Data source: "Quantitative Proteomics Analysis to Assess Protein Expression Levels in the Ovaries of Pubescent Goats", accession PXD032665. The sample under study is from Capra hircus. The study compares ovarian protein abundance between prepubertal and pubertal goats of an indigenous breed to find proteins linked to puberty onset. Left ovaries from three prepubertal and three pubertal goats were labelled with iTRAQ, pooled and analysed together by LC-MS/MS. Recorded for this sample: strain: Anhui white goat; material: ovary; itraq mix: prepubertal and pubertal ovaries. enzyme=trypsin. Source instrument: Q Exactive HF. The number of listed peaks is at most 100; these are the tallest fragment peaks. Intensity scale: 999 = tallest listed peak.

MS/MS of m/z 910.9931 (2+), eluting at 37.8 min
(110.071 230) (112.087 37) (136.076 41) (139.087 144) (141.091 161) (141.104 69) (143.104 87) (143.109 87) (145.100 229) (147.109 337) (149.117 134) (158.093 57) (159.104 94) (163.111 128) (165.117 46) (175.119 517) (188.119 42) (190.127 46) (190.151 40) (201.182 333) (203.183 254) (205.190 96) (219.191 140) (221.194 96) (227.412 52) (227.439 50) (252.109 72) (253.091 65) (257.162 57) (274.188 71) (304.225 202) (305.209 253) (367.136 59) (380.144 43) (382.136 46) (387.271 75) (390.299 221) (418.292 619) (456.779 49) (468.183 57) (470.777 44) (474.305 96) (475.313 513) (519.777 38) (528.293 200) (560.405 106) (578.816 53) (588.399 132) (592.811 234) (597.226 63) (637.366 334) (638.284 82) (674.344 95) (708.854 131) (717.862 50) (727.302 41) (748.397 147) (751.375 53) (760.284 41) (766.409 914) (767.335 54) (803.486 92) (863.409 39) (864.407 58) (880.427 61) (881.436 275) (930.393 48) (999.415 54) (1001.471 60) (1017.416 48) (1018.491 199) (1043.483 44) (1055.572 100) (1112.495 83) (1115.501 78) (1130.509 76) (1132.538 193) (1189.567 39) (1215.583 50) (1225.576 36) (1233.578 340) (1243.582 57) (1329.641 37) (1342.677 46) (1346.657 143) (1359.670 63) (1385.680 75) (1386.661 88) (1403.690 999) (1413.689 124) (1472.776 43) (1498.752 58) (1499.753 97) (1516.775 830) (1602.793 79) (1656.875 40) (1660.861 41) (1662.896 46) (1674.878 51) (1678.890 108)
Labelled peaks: {"y1": 175.119, "y2": 274.188, "y3": 387.271, "y4": 474.305, "y5": 637.366, "y6": 766.409, "y7": 881.436, "y8": 1018.491, "y9": 1132.538, "y10": 1233.578, "y11": 1346.657, "y12": 1403.690, "b1": 418.292, "b2": 475.313, "b3": 588.399, "b5": 803.486, "b6(2+)": 470.777, "b7": 1055.572, "b7(2+)": 528.293, "b8(2+)": 592.811, "b9(2+)": 674.344, "b10(2+)": 717.862, "y1-NH3": 158.093, "y2-NH3": 257.162, "y6-H2O": 748.397, "y7-H2O": 863.409, "y7-NH3": 864.407, "y8-NH3": 1001.471, "y9-NH3": 1115.501, "y10-H2O": 1215.583, "y11-NH3": 1329.641, "y12-H2O": 1385.680, "y12-NH3": 1386.661, "b7-NH3(2+)": 519.777, "b10-H2O(2+)": 708.854, "a1": 390.299, "a3": 560.405, "int NH": 252.109, "int HD": 253.091, "int NHD": 367.136, "int EYS": 380.144, "int HDE": 382.136, "int TNHD": 468.183, "imm. H": 110.071, "imm. R-NH3": 112.087, "imm. Y": 136.076}
Putative peptide: (+304.21)-IGITNHDEYSLVR
Estimated confidence: confident
Precursor mass error: -1.0 ppm; Matched intensity: 59%; Backbone bonds with an ion: 12 of 12; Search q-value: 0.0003; Observed mass: 1819.972 Da; Order not fixed by the main ion series: none